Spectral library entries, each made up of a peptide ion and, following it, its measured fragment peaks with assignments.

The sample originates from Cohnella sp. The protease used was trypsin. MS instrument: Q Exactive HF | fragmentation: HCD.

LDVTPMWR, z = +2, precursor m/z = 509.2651
102.056 = 50
110.072 = 84
120.081 = 198
128.108 = 57
129.103 = 127
130.087 = 58
136.076 = 120
147.114 = 82
157.134 = 47
159.093 = 54 [W immonium]
171.113 = 46
173.129 = 108
175.120 = 222 [y1]
178.055 = 50
183.114 = 140
187.109 = 48
187.145 = 142
197.130 = 52
199.181 = 280
201.124 = 436 [a2]
217.691 = 51
227.177 = 60
229.119 = 416 [b2]
295.151 = 202 [y4++]
303.505 = 63
316.154 = 60 [internal DVT]
328.188 = 122 [b3]
411.226 = 61 [b4-H2O]
429.234 = 64 [b4]
572.271 = 67 [y4-NH3]
589.293 = 999 [y4]
617.317 = 61
646.310 = 104
667.836 = 46
668.341 = 57
690.341 = 450 [y5]
724.372 = 68
789.408 = 419 [y6]
792.425 = 284
904.437 = 326 [y7]
ID confidence: very high, 99%

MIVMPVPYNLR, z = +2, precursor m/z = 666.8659
104.053 = 77 [M immonium]
110.072 = 27
120.081 = 78
129.102 = 52
136.076 = 37 [Y immonium]
147.113 = 37
169.134 = 86 [internal PV-CO]
172.116 = 52
175.119 = 61 [y1]
186.124 = 31
197.128 = 117 [internal PV]
203.121 = 57 [internal VM-CO]
213.161 = 32 [internal IV]
215.139 = 31
216.352 = 26
217.137 = 456 [a2]
231.116 = 40 [internal VM]
245.132 = 685 [b2]
246.091 = 56
283.147 = 31
303.524 = 59
328.171 = 45 [internal VMP]
331.685 = 46 [y5++]
344.201 = 528 [b3]
359.176 = 29
376.175 = 26
429.748 = 56 [y7++]
475.239 = 27 [b4]
495.267 = 46 [y8++]
583.319 = 42
620.329 = 50
645.336 = 31 [y5-NH3]
662.364 = 313 [y5]
735.377 = 46
761.432 = 39 [y6]
858.484 = 999 [y7]
861.433 = 39
989.524 = 254 [y8]
1034.505 = 37
1088.596 = 228 [y9]
ID confidence: very high, 99%